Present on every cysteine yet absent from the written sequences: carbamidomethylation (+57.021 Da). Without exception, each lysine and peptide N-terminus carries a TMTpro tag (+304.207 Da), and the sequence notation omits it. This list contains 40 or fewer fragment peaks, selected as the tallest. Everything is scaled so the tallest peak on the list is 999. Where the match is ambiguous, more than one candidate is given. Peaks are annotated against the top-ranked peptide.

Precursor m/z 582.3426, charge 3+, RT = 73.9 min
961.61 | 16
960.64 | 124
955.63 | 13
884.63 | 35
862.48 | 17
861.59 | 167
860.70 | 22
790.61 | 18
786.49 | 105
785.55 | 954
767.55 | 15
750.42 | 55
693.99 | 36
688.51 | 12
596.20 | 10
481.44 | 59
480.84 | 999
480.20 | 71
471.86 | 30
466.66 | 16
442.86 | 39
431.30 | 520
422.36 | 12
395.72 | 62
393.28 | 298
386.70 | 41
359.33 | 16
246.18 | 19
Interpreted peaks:
y3: 359.33
y7++: 393.28
b6++: 431.30
y8++: 442.86
b7-H2O++: 471.86
b7++: 480.84
y6: 688.51
b11++: 693.99
b12++: 750.42
y7: 785.55
y7 isotope: 786.49
b6: 861.59
b6 isotope: 862.48
y8: 884.63
y9: 955.63
b7: 960.64
b7 isotope: 961.61
Candidates:
* VVGTEAVPSELIAR (prob. 99%)
Elemental formula: C71[13C]7H134N18[15N]2O24 | Calculated mass: 1744.0055 Da | Share of listed intensity explained: 91% | Cleavages seen: 6 of 13 | Measured neutral mass: 1744.006 Da | Order taken from the database: V1-E5, S9-L11, A13-R14

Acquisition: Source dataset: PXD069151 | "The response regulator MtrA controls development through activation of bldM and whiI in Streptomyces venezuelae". Origin (species): Streptomyces venezuelae. Experimental condition: strain: NRRL B-65442; material: mycelium from agar colonies; time: 5 days; mixed channels: wild type and mtrA deletion, each on MYM agar and R2YE agar; genome: NZ_CP018074.1. Enzymatic digestion was performed using trypsin. Note that the data were acquired on Orbitrap Eclipse with CID fragmentation. MS2 resolution: low (0.5 m/z tolerance).